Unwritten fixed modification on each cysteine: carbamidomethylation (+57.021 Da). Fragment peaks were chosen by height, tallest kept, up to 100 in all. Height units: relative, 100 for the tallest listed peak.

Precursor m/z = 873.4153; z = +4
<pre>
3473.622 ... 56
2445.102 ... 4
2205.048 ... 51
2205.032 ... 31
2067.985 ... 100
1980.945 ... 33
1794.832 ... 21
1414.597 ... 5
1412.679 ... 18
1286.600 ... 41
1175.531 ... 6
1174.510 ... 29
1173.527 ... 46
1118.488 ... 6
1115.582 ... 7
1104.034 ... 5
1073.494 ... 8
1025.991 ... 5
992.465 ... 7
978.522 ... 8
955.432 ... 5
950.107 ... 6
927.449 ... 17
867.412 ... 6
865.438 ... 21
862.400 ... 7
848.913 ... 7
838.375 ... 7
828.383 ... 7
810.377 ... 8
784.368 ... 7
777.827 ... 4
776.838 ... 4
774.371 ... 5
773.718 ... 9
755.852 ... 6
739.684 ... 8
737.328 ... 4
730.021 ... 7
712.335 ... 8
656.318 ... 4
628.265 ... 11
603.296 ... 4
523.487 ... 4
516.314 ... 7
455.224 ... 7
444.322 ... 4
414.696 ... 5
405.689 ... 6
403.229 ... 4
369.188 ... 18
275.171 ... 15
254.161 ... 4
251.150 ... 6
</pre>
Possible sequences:
* RPDSGDVTVMDLHSGGVAHFHCHLGYELQGAK (confident)
Molecular formula: C150H228N46O47S2
Calculated mass: 3489.6306 Da
Precursor error: +0.4 ppm
Explained intensity: 69%
Cleavages seen: 19 of 31
Taxon: Homo sapiens
Observed mass: 3489.632 Da
Fragment assignments:
| m/z | ion |
|---|---|
| 251.150 | int(LH) |
| 254.161 | b_2 |
| 275.171 | y_3 |
| 369.188 | b_3 |
| 403.229 | y_4 |
| 405.689 | b_8-H2O^2 |
| 414.696 | b_8^2 |
| 455.224 | b_9-H2O^2 |
| 516.314 | y_5 |
| 628.265 | b_6 |
| 712.335 | b_13^2 |
| 755.852 | b_14^2 |
| 784.368 | b_15^2 |
| 810.377 | b_8-H2O |
| 828.383 | b_8 |
| 838.375 | b_23^3 |
| 848.913 | y_14^2 |
| 862.400 | b_17^2 |
| 865.438 | y_8 |
| 927.449 | b_9 |
| 978.522 | y_9 |
| 1025.991 | y_19-NH3^2 |
| 1115.582 | y_10 |
| 1173.527 | b_11 |
| 1286.600 | b_12 |
| 1412.679 | y_12 |
| 1794.832 | b_18 |
| 1980.945 | y_18 |
| 2067.985 | y_19 |
| 2205.048 | y_20 |

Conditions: Sample origin: Homo sapiens. Sample details: material: cerebrospinal fluid. Digest: trypsin. Measured on Q Exactive. These are deconvoluted peaks, so an ion of higher charge, the precursor included, can appear at its 1+ m/z.